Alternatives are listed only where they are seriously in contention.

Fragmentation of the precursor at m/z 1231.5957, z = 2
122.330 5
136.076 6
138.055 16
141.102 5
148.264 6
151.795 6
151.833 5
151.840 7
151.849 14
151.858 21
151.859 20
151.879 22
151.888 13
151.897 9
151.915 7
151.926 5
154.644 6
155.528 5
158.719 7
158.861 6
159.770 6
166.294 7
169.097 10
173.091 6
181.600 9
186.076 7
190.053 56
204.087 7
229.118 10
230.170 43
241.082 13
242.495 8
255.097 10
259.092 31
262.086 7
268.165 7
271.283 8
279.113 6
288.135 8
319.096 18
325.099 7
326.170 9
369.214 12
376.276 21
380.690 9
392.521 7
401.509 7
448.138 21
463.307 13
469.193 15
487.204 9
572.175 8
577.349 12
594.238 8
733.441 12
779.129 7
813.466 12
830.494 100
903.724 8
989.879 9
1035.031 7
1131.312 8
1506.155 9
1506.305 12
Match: [Acetyl]-M[Oxidation]EELDC[Carbamidomethyl]EPAVTWIPGVNSK[TMT6plex] - 90%
Mods: acetylation on the N-terminus, oxidation on M1, carbamidomethylation on C6 and a TMT 6/10/11-plex tag on K19 | Molecular formula: C104[13C]4H169N24[15N]O36S2 | Calculated monoisotopic mass: 2461.1708 Da | Precursor mass error: +2.5 ppm | Bonds covered: 8 of 18
Marked peaks:
b1	190.053
whole tag	230.170
b2-CH4SO	255.097
internal-PAV	268.165
b2	319.096
internal-PAVT	369.214
y1	376.276
b3	448.138
y2	463.307
internal-EELD	487.204
y3	577.349
y5	733.441
y6-NH3	813.466
y6	830.494

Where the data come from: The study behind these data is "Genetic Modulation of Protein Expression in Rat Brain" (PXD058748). The material is from Rattus norvegicus. Conditions of this sample: material: whole brain. The proteins had been digested by trypsin. Mass spectrometer Orbitrap Fusion, fragmentation HCD.